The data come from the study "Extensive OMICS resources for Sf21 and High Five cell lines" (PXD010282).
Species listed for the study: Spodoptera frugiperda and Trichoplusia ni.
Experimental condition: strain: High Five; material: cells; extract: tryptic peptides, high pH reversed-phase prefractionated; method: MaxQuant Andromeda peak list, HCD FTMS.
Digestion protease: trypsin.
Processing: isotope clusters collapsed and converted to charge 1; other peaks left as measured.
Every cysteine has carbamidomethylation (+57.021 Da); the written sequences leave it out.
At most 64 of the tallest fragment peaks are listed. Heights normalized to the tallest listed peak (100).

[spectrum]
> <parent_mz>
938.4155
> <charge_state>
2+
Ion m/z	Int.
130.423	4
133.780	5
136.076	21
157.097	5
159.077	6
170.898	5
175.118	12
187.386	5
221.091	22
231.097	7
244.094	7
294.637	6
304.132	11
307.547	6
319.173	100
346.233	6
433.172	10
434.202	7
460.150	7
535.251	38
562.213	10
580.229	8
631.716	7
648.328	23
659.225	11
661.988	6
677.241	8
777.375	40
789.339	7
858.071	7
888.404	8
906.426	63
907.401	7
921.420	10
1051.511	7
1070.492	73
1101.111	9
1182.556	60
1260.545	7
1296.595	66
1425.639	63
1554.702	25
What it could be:
* YGTEENIYEEITDGSR - high
PTMs: none; Chemical formula: C79H118N20O33; Mass error: -0.3 ppm; Matched intensity: 76%; Backbone bonds with an ion: 12 of 15; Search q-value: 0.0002; Precursor neutral mass: 1874.816 Da; Residues whose order the peaks leave open: Y1-G2, I7-Y8, G14-S15
Ions assigned: y1 = 175.118, y3 = 319.173, y4 = 434.202, y5 = 535.251, y6 = 648.328, y7 = 777.375, y8 = 906.426, y10 = 1182.556, y11 = 1296.595, y12 = 1425.639, y13 = 1554.702, b2 = 221.091, b5 = 580.229, y8-H2O = 888.404, b3-H2O = 304.132, b4-H2O = 433.172, b5-H2O = 562.213, b6-NH3 = 677.241, b7-H2O = 789.339, internal-GT = 159.077, internal-TE = 231.097, internal-EN = 244.094, Imm-Y = 136.076